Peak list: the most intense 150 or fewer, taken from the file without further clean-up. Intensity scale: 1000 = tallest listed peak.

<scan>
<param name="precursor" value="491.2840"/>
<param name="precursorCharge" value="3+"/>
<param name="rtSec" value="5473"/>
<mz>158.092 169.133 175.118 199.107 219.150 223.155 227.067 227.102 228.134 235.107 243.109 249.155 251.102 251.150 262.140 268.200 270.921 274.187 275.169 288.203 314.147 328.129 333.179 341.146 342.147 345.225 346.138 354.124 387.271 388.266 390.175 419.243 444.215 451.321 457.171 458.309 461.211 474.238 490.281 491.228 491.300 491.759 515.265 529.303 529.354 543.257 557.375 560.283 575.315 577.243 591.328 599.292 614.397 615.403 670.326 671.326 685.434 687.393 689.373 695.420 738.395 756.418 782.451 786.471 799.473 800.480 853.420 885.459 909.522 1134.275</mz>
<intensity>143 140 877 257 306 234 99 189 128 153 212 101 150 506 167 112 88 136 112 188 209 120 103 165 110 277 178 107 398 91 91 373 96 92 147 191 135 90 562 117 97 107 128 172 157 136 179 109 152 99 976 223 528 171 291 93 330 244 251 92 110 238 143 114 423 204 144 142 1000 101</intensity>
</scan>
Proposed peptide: VFGGQAINAGGIIVR
Conf.: confident
Elemental formula: C66H110N20O18
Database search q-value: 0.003
Protein match: Large ribosomal subunit protein bL27 (rpmA, Q1LIP9)
Organism: Cupriavidus metallidurans
Measured neutral mass: 1470.830 Da
Residues the ladder does not order: V1-A6, G11-I12
Fragment ions: y1 +R at 175.118, y2 +V at 274.187, y3 +I at 387.271, y5 +GI at 557.375, y6 +G at 614.397, y7 +A at 685.434, y8 +N at 799.473, b6 at 560.283, y1-NH3 at 158.092, y8-NH3 at 782.451, b6-NH3 at 543.257, a2 at 219.150, internal GGI at 228.134, internal GGQ at 243.109, internal GGQA at 314.147, internal FGGQ at 390.175, y6 13C at 615.403, y8 13C at 800.480

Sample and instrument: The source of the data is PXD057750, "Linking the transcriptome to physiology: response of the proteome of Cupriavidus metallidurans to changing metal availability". Taxon: Cupriavidus metallidurans CH34. Recorded for this sample: medium: Tris-buffered mineral salt medium with sodium gluconate. The digestion used trypsin. Spectra from Orbitrap Exploris 480, fragmentation method HCD.